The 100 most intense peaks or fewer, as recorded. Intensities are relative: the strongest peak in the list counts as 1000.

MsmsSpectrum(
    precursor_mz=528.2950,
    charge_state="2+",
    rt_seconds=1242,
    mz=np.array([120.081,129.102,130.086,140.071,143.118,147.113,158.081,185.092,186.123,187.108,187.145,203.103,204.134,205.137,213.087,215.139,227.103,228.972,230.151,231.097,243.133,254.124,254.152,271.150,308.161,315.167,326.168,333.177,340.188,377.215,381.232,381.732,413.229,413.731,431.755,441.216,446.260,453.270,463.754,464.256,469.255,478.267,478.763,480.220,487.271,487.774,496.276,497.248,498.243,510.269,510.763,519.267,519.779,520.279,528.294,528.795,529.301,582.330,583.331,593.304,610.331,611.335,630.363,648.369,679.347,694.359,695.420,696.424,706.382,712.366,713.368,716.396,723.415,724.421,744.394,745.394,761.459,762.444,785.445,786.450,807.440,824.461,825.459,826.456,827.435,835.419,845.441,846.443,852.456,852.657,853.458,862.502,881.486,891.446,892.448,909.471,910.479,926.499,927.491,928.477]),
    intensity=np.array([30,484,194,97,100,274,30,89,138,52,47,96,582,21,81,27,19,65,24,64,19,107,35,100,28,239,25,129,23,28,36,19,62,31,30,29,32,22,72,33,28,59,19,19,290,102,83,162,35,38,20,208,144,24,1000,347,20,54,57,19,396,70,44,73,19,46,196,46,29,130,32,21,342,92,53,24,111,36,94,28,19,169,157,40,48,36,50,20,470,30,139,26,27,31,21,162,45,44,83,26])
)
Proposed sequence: NRPELLEGK
Assignment confidence: 99%
Elemental formula: C45H78N14O15
Theoretical neutral mass: 1054.5771 Da
Share of listed intensity explained: 69%
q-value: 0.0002
Identified fragments:
- y1, 147.113
- y2, 204.134
- y3, 333.177
- y4, 446.260
- y7, 785.445
- b2, 271.150
- b4, 497.248
- b5, 610.331
- b6, 723.415
- b7, 852.456
- b8, 909.471
- y1-18, 129.102
- y1-17, 130.086
- y2-18, 186.123
- y2-17, 187.108
- y3-18, 315.167
- b2-17, 254.124
- b4-17, 480.220
- b5-17, 593.304
- b6-17, 706.382
- b7-17, 835.419
- a4, 469.255
- a6, 695.420
- a7, 824.461
- a8, 881.486
- precursor-17(2+), 519.779
- precursor(2+), 528.294
- int(EL-28), 215.139
- int(PE), 227.103
- int(EL), 243.133
- int(PEL), 340.188
- int(PELL), 453.270
- y2 iso1, 205.137
- precursor-17(2+) iso1, 520.279
- precursor(2+) iso1, 528.795
- precursor(2+) iso2, 529.301
- b5 iso1, 611.335
- a6 iso1, 696.424
- b6 iso1, 724.421
- y7 iso1, 786.450
- a7 iso1, 825.459
- a7 iso2, 826.456
- b7 iso1, 853.458
- b8 iso1, 910.479

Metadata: Experimental condition: organism: Metallosphaera javensis; material: whole cells; treatment: none (host monoculture). Proteins were subjected to digestion with trypsin. Run on Orbitrap Exploris 480, fragmented with HCD.